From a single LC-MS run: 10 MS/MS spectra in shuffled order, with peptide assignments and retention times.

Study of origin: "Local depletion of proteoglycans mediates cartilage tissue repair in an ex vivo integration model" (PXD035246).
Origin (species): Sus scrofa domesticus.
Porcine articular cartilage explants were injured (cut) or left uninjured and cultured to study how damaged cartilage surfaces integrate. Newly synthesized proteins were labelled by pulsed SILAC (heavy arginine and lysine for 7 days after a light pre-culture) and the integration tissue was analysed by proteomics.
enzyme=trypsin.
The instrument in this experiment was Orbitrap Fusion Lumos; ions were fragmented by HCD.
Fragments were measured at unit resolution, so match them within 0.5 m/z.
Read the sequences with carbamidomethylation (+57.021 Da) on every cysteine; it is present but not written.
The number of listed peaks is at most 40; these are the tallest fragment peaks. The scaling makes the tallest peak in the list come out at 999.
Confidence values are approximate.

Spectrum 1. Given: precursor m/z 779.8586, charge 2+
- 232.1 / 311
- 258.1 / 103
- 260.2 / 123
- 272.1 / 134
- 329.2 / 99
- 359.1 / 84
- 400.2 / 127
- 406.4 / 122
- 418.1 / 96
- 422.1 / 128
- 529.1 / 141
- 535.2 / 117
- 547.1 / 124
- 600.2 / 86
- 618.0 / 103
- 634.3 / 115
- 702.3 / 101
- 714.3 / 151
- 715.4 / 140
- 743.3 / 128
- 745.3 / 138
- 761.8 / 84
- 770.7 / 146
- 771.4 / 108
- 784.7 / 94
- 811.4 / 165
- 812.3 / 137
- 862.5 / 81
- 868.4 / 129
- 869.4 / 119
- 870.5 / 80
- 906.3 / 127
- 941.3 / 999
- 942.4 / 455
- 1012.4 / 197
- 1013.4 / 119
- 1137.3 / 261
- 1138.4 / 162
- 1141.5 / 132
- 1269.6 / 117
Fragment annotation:
745.3	y6
941.3	y8 +PV
1012.4	y9 +A
1141.5	y10 +E
1269.6	y11 +Q
418.1	b3 +ECQ
547.1	b4 +E
618.0	b5 +A
272.1	b2-18
400.2	b3-18
529.1	b4-18
600.2	b5-18
770.7	prec-18^2+
942.4	y8 iso1
1013.4	y9 iso1
Putative IDs:
#1 ECQEAPVTANHFR | 99%
RT: 27.7 min

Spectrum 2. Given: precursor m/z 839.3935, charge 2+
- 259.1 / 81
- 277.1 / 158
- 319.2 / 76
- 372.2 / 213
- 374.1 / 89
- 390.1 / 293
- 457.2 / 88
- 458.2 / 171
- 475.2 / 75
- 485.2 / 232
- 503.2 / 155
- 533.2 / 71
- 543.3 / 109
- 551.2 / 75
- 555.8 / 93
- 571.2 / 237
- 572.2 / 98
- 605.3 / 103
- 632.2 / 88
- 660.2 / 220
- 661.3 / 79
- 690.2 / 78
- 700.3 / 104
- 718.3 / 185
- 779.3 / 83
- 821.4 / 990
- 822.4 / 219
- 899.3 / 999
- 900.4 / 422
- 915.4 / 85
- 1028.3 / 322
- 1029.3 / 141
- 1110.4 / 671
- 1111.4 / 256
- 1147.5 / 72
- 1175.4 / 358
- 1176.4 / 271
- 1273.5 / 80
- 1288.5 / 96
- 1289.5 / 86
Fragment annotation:
319.2	y3 +SGR
660.2	y6 +PED
899.3	y9 +PAA
1028.3	y10 +E
1175.4	y11 +F
1288.5	y12 +L
277.1	b2 +EM[+15.9949]
390.1	b3 +L
503.2	b4 +L
779.3	b6 +FE
259.1	b2-18
372.2	b3-18
485.2	b4-18
632.2	b5-18
475.2	a4
661.3	y6 iso1
900.4	y9 iso1
1029.3	y10 iso1
1176.4	y11 iso1
1289.5	y12 iso1
Putative IDs:
#1 EM[+15.9949]LLFEPAAPEDSGR | 99%
RT: 54.3 min

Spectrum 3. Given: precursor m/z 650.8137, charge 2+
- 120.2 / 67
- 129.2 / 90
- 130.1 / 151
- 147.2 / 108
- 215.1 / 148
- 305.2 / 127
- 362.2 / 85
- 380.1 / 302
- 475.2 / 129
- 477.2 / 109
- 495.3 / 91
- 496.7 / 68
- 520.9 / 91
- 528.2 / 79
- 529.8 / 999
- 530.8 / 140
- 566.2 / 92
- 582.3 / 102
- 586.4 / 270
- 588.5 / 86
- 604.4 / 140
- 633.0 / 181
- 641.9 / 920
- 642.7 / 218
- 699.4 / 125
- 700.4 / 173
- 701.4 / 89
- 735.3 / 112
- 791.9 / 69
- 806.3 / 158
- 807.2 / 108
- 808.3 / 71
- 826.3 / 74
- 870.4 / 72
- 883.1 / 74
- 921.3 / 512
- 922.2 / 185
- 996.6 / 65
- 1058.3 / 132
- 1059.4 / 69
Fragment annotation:
147.2	y1 +K
305.2	y3 +GT
475.2	y5 +GL
604.4	y6 +E
735.3	y7 +M
806.3	y8 +A
921.3	y9 +D
1058.3	y10 +H
529.8	y10^2+
380.1	b3 +ELH
495.3	b4 +D
566.2	b5 +A
826.3	b7 +ME
883.1	b8 +G
996.6	b9 +L
129.2	y1-18
130.1	y1-17
520.9	y10-18^2+
362.2	b3-18
477.2	b4-18
215.1	a2
586.4	y11^2+ or y6-18
641.9	prec-18^2+
922.2	y9 iso1
1059.4	y10 iso1
Putative IDs:
#1 ELHDAMEGLGTK | 99%
RT: 32.3 min

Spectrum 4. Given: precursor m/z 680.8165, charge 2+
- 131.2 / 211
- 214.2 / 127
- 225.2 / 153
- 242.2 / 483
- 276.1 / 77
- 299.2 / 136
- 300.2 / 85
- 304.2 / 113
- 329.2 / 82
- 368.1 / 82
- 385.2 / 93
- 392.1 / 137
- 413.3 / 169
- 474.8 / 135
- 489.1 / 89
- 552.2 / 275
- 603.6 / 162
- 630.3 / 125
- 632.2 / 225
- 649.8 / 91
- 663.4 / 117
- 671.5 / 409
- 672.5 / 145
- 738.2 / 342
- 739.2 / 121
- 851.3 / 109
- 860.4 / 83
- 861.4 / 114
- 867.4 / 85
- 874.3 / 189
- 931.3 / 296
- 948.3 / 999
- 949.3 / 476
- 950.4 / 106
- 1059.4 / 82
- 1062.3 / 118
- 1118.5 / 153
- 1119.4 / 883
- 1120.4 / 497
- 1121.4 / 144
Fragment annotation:
392.1	y3 +GCR
552.2	y4 +C
738.2	y5 +W
851.3	y6 +L
948.3	y7 +P
474.8	y7^2+
1062.3	y8 +N
1119.4	y9 +G
242.2	b2 +LQ
299.2	b3 +G
413.3	b4 +N
931.3	y7-17
225.2	b2-17
214.2	a2
385.2	a4
671.5	prec-18^2+
739.2	y5 iso1
949.3	y7 iso1
1120.4	y9 iso1
Putative IDs:
#1 LQGNPLWCGCR | 99%
RT: 40.3 min

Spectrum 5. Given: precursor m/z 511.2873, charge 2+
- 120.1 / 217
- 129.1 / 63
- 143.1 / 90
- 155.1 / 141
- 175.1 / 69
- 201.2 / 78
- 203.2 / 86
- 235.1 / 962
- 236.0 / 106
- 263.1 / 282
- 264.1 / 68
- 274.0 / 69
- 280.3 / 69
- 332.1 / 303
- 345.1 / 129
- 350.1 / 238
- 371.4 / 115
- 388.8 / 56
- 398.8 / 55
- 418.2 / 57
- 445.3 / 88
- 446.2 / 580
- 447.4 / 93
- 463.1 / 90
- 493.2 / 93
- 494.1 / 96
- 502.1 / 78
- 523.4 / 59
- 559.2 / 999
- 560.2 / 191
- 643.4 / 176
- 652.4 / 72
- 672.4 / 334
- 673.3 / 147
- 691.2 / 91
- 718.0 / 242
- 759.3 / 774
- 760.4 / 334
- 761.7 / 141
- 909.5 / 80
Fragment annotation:
175.1	y1 +R
274.0	y2 +V
345.1	y3 +A
446.2	y4 +T
559.2	y5 +L
280.3	y5^2+
672.4	y6 +L
759.3	y7 +S
263.1	b2 +DF
350.1	b3 +S
463.1	b4 +L
371.4	y7-18^2+
332.1	b3-18
235.1	a2
502.1	prec-18^2+
120.1	imm(F)
447.4	y4 iso1
560.2	y5 iso1
673.3	y6 iso1
760.4	y7 iso1
Putative IDs:
#1 DFSLLTAVR | 99%
RT: 57.8 min

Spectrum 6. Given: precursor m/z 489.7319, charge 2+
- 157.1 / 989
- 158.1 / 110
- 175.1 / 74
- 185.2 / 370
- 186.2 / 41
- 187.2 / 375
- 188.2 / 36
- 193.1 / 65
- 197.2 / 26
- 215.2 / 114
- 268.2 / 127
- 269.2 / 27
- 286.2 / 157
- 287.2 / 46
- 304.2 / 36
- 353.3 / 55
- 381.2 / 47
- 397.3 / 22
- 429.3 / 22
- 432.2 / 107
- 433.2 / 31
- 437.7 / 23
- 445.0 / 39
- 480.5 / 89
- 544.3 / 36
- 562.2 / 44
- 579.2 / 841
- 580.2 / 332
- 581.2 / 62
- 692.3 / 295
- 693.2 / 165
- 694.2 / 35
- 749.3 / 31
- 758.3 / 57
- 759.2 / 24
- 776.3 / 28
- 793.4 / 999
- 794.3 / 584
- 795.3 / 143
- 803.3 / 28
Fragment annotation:
175.1	y1 +R
304.2	y2 +E
157.1	b2 +GV
286.2	b3 +E
433.2	b4 +M[+15.9949]
562.2	b5 +E
268.2	b3-18
544.3	b5-18
480.5	prec-18^2+
Putative IDs:
#1 GVEM[+15.9949]ELER | 99%
RT: 40.7 min

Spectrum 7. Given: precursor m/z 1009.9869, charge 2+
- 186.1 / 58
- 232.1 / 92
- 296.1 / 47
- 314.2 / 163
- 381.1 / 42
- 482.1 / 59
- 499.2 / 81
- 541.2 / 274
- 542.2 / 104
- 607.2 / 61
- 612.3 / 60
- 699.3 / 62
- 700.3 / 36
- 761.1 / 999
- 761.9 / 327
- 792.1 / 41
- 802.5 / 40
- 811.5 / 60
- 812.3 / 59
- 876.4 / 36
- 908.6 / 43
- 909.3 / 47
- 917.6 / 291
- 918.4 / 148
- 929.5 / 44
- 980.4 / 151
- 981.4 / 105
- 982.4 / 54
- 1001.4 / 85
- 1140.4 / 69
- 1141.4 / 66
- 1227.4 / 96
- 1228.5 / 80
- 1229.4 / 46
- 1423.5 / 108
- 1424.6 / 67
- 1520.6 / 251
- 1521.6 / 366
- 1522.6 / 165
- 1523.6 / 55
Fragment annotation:
232.1	y2 +GR
541.2	y5 +PPD
612.3	y6 +A
699.3	y7 +S
812.3	y8 +L
980.4	y10 +PA
1140.4	y11 +C
1227.4	y12 +S
1423.5	y14 +PV
1520.6	y15 +P
761.1	y15^2+
811.5	y16^2+ +T
917.6	y18^2+ +PD
186.1	b2 +AN
499.2	b5 +PDT
802.5	y16-18^2+
381.1	b4-17
482.1	b5-17
542.2	y5 iso1
700.3	y7 iso1
981.4	y10 iso1
1228.5	y12 iso1
1424.6	y14 iso1
Putative IDs:
#1 ANPDTPPVSCPALSAPPDGR | 99%
RT: 41.4 min

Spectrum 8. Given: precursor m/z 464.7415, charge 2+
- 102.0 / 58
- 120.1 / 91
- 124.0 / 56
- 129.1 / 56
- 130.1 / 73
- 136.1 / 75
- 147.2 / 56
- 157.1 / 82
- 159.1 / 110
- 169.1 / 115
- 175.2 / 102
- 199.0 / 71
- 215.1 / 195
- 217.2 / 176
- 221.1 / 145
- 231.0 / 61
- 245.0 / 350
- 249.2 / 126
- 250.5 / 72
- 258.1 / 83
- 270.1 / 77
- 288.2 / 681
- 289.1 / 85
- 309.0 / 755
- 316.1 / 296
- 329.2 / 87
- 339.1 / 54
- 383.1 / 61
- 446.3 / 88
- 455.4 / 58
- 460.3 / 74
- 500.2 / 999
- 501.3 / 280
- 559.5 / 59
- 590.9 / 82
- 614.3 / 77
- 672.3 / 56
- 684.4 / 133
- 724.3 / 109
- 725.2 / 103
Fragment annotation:
175.2	y1 +R
288.2	y2 +L
500.2	y4 +PD
684.4	y6 +AL
245.0	b2 +ED
316.1	b3 +A
157.1	y1-18
270.1	y2-18
102.0	a1
501.3	y4 iso1
Putative IDs:
#1 EDALPDLR | 98%
RT: 39.6 min

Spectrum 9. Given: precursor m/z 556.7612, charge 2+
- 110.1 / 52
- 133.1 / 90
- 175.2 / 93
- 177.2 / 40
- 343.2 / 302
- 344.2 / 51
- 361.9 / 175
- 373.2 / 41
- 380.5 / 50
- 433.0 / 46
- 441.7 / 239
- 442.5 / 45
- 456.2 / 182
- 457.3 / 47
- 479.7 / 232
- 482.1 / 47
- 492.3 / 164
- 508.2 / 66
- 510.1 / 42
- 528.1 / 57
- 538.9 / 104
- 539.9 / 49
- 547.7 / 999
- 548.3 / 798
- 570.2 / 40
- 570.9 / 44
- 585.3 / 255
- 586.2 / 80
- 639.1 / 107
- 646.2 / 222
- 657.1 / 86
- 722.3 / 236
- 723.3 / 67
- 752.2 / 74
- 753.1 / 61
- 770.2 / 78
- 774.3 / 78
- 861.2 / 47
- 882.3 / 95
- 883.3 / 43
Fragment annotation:
175.2	y1 +R
343.2	y3 +PA
456.2	y4 +L
585.3	y5 +E
722.3	y6 +H
361.9	y6^2+
882.3	y7 +C
441.7	y7^2+
492.3	y8^2+ +T
528.1	b4
657.1	b5 +E
770.2	b6 +L
373.2	b3-18
510.1	b4-18
639.1	b5-18
752.2	b6-18
547.7	prec-18^2+
110.1	imm(H)
457.3	y4 iso1
586.2	y5 iso1
723.3	y6 iso1
883.3	y7 iso1
Putative IDs:
#1 ETCHELPAR | 99%
RT: 22.7 min

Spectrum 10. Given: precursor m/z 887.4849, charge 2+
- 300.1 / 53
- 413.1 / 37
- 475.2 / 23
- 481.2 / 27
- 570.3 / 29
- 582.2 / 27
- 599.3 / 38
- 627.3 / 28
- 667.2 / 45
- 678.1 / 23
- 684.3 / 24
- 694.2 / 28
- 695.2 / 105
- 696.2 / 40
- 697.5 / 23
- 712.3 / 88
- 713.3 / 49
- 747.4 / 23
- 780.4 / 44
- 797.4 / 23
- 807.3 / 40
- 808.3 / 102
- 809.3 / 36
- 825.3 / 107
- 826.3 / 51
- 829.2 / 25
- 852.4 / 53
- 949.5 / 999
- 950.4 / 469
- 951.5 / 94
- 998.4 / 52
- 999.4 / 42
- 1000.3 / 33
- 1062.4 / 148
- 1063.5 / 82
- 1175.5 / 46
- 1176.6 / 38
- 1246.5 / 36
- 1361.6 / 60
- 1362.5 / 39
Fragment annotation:
570.3	y5
627.3	y6 +G
852.4	y8 +PQ
949.5	y9 +P
475.2	y9^2+
1062.4	y10 +L
1175.5	y11 +L
1246.5	y12 +A
1361.6	y13 +D
300.1	b3 +GNQ
413.1	b4 +L
599.3	b6 +DA
712.3	b7 +L
825.3	b8 +L
582.2	b6-17
694.2	b7-18
695.2	b7-17
807.3	b8-18
808.3	b8-17
684.3	a7
797.4	a8
696.2	b7-17 iso1
713.3	b7 iso1
809.3	b8-17 iso1
826.3	b8 iso1
950.4	y9 iso1
1063.5	y10 iso1
1362.5	y13 iso1
Putative IDs:
#1 GNQLDALLPPQGPGQLR | 99%
RT: 53.2 min